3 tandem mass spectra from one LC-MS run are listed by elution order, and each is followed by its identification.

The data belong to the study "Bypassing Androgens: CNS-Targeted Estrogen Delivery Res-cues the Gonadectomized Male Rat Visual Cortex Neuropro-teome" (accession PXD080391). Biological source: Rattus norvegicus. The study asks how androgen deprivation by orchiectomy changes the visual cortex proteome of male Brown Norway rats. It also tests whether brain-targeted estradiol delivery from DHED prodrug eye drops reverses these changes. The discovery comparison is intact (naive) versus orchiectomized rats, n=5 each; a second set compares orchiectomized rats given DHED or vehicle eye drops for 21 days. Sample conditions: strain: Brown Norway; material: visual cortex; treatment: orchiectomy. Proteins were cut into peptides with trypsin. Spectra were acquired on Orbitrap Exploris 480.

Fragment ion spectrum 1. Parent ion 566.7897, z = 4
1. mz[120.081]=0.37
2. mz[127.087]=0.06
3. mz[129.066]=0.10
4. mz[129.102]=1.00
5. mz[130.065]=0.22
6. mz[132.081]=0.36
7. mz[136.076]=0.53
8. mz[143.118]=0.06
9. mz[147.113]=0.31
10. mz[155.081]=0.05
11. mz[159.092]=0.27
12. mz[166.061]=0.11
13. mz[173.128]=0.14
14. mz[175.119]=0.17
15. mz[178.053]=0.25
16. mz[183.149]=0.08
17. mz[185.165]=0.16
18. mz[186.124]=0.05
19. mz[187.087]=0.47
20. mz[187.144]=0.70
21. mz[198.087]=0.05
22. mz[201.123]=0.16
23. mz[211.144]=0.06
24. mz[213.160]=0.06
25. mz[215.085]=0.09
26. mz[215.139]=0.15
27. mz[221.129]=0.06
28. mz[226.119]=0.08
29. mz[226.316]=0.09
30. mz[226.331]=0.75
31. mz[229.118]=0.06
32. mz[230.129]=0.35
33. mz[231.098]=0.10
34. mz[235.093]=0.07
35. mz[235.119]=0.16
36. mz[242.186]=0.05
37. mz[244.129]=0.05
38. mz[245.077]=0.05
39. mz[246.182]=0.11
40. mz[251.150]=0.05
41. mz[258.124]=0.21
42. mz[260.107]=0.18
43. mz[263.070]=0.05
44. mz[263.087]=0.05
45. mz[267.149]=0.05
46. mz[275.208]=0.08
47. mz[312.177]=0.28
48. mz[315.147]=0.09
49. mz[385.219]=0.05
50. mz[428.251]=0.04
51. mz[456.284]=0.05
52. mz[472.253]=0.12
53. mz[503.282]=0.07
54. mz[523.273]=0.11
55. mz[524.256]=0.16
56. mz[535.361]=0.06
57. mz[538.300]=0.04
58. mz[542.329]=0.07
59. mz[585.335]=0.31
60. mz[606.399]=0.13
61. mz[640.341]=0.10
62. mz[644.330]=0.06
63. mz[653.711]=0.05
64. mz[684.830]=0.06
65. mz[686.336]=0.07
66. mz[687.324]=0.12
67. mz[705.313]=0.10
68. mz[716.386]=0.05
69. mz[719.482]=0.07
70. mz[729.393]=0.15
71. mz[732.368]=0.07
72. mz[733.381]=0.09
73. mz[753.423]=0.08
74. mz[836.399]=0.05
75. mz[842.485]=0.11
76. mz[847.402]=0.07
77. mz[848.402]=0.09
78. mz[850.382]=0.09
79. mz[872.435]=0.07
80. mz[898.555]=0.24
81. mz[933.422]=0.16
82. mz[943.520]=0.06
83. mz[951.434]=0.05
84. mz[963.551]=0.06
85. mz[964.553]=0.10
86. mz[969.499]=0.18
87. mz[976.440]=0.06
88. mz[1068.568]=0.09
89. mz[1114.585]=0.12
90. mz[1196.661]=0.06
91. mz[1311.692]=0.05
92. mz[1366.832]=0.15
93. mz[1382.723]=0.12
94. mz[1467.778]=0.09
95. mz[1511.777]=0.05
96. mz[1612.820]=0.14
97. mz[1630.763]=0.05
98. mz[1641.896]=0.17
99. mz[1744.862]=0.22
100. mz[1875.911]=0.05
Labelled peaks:
175.119  y1+
312.177  y2+
524.256  y4+
687.324  y5+
850.382  y6+
951.434  y7+
215.139  b2+
733.381  b7+
943.520  b9+
933.422  y7-H2O+
187.144  a2+
120.081  imm F
136.076  imm Y
Top hit: TLGGEKFPLIEQTYYPN(deam)HR
Confidence: good, 95%
Molecular formula: C104H154N26O31

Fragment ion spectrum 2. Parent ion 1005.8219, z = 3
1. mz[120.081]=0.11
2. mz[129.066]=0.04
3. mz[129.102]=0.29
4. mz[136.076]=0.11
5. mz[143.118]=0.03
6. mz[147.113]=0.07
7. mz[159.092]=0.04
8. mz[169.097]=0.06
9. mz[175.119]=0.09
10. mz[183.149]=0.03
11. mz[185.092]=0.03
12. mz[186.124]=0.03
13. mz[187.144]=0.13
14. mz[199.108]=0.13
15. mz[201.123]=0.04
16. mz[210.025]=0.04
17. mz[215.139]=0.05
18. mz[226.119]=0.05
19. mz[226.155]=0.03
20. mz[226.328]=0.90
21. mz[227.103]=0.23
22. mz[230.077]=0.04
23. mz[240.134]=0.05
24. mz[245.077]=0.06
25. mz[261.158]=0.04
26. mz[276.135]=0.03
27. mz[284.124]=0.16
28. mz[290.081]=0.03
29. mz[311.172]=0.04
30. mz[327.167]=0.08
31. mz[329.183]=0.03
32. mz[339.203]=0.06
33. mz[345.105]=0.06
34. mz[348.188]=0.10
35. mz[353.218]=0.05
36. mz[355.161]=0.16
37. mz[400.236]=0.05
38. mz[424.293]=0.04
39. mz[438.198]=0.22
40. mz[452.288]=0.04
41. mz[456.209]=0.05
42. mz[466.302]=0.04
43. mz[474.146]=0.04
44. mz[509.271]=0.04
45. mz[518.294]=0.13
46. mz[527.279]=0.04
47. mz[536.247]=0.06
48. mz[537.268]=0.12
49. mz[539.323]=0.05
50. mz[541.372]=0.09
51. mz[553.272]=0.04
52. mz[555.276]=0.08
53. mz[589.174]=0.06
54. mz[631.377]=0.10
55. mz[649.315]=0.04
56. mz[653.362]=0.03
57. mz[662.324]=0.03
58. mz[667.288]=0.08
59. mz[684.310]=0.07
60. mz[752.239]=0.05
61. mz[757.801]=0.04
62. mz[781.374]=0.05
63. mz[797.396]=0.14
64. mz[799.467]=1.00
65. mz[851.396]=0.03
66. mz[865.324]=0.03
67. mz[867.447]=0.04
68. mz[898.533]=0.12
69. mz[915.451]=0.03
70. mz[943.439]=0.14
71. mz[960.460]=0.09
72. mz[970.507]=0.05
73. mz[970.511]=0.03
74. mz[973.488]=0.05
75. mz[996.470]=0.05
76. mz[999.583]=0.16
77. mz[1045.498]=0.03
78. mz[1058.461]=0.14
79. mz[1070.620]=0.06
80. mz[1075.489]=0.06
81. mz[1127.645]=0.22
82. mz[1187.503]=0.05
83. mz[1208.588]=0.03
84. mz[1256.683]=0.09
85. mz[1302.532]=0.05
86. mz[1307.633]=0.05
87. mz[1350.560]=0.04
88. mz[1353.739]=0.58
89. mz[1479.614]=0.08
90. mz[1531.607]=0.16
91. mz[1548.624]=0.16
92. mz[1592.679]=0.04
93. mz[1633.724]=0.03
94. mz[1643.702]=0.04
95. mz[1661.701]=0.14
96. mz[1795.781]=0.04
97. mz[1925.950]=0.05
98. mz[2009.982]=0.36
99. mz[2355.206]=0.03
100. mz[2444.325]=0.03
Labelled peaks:
147.113  y1+
261.158  y2+
348.188  y3+
518.294  y5+
631.377  y6+
799.467  y8+
400.236  y8++
898.533  y9+
999.583  y10+
1070.620  y11+
1127.645  y12+
1256.683  y13+
1353.739  y14+
329.183  b3+
553.272  b5+
684.310  b6+
797.396  b7+
960.460  b8+
1075.489  b9+
1548.624  b13+
1661.701  b14+
129.102  y1-H2O+
311.172  b3-H2O+
536.247  b5-NH3+
667.288  b6-NH3+
943.439  b8-NH3+
1058.461  b9-NH3+
1187.503  b10-NH3+
1302.532  b11-NH3+
1531.607  b13-NH3+
1643.702  b14-H2O+
1633.724  a14+
129.066  int(GA)
169.097  int(PA)
199.108  int(PE-CO)
201.123  int(SL)
227.103  int(PE)
230.077  int(DN)
245.077  int(DE)
284.124  int(PEG)
339.203  int(PALG)
345.105  int(DND)
355.161  int(PEGA)
452.288  int(PALGL)
456.209  int(PEGAT)
474.146  int(DEDN)
539.323  int(PALGLS)
555.276  int(PEGATV)
136.076  imm Y
Top hit: QSLSHMLYDEDNDLPEGATVPALGLSNK as its M+1 isotope
Confidence: firm, 99%
Molecular formula: C129H204N34O47S

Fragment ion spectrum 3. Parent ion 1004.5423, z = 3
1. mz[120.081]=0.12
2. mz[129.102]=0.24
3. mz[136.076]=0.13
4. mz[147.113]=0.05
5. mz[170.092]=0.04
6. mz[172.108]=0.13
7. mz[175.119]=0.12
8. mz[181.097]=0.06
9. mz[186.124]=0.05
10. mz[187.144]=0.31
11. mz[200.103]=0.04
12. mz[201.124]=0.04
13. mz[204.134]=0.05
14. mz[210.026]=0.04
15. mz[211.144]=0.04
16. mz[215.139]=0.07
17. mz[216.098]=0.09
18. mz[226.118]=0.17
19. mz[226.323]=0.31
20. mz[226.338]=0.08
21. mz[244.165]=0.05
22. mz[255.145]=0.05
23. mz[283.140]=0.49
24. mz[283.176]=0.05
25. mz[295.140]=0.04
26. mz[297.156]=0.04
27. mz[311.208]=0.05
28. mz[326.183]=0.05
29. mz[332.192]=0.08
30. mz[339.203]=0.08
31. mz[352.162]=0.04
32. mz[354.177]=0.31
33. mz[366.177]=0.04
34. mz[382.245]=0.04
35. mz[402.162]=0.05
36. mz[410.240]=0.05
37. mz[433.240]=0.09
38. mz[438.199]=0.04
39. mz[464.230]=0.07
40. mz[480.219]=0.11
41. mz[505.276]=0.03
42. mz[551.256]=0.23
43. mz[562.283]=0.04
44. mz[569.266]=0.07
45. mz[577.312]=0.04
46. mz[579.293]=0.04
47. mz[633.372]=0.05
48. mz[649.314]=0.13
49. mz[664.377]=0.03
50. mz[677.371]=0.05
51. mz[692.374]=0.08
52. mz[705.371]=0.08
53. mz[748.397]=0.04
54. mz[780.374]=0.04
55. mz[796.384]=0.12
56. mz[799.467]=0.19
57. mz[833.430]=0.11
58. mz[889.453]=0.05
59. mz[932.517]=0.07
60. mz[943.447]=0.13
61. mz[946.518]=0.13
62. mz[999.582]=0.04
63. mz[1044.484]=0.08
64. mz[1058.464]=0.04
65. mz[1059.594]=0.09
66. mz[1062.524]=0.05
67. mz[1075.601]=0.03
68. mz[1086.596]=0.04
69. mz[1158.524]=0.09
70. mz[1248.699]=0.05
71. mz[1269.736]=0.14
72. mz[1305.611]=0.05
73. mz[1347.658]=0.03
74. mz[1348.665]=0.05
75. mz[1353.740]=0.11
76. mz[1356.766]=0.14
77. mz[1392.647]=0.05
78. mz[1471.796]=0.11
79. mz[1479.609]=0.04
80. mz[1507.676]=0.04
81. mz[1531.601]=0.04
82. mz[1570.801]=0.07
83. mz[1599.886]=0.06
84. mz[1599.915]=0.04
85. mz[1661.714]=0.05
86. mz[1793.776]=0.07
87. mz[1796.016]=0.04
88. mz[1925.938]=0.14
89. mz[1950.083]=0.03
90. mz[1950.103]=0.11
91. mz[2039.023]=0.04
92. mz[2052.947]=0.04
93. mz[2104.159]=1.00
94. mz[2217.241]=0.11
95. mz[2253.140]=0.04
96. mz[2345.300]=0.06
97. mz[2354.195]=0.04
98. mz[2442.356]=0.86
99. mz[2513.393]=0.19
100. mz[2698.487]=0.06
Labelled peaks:
175.119  y1+
464.230  y4+
577.312  y5+
705.371  y6+
833.430  y7+
946.518  y8+
1059.594  y9+
1269.736  y11+
1356.766  y12+
1471.796  y13+
1599.886  y14+
1796.016  y16+
1950.083  y18+
2104.159  y20+
2217.241  y21+
2345.300  y23+
2442.356  y24+
2513.393  y25+
2698.487  y27+
932.517  y28+++
216.098  b3+
569.266  b7+
295.140  b4-H2O+
352.162  b5-H2O+
480.219  b6-H2O+
551.256  b7-H2O+
889.453  b11-H2O+
172.108  int(QA-CO)
200.103  int(QA)
201.124  int(IS)
211.144  int(LP)
226.118  int(APG)
283.140  int(PGQ)
297.156  int(QAP)
339.203  int(PGAL)
354.177  int(PGQA)
382.245  int(GPVK)
505.276  int(PGPGPV)
Top hit: GGTPGQAPGALPGPGPVKDSPLLLQQISAMR as its M+1 isotope
Confidence: firm, 99%
Molecular formula: C132H220N38O40S